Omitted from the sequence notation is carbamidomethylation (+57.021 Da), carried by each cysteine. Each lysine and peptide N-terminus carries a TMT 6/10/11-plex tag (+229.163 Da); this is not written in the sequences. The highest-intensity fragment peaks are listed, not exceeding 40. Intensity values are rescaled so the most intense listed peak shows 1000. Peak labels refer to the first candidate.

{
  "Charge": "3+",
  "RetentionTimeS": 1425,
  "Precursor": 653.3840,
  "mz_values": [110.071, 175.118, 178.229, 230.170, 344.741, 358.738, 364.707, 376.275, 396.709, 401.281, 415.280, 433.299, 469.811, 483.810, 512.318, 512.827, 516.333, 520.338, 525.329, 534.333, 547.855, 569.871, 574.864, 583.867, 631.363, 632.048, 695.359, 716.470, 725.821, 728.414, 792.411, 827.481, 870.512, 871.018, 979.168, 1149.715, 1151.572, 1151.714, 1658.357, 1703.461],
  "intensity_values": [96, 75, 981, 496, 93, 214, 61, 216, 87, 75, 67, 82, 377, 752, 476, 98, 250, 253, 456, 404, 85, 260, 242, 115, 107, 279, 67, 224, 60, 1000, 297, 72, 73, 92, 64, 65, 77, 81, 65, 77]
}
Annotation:
m/z 376.275: y1 +K
m/z 433.299: y2 +G
m/z 695.359: y4 +DM(ox)
m/z 792.411: y5 +P
m/z 396.709: y5(2+)
m/z 716.470: b2 +KE
m/z 358.738: b2(2+)
m/z 415.280: b3(2+) +I
m/z 483.810: b4(2+) +H
m/z 534.333: b5(2+) +T
m/z 583.867: b6(2+) +V
m/z 516.333: y3-CH4SO
m/z 631.363: y4-CH4SO
m/z 728.414: y5-CH4SO
m/z 827.481: y6-CH4SO
m/z 525.329: b5-H2O(2+)
m/z 574.864: b6-H2O(2+)
m/z 632.048: p-CH4SO(3+)
m/z 110.071: H immonium
m/z 230.170: tag ion
Hits:
#1 KEIHTVPDM(ox)GK, confident, 99%
PTMs: oxidation on M9
Molecular formula: C78[13C]12H151N18[15N]3O24S
Calculated mass: 1957.1275 Da
Error: +1.4 ppm
Matched intensity: 61%
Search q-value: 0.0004
From protein: Serine/threonine-protein phosphatase 2A activator (Ptpa, A0ABK0L0P6)
Location: 28-38
Protein's organism: Rattus norvegicus
Measured neutral mass: 1957.130 Da

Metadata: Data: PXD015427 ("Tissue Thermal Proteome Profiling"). Sampled organism(s): Rattus norvegicus. Thermal proteome profiling is applied to tissues from animals dosed with the histone deacetylase inhibitor panobinostat, and to whole blood, to map proteome-wide thermal stability and organ-specific target and off-target engagement. Samples heated across a temperature range are multiplexed with TMT10 labels, so each run holds several temperature points. Digestion enzyme: trypsin. Instrument: Q Exactive; fragmentation: HCD.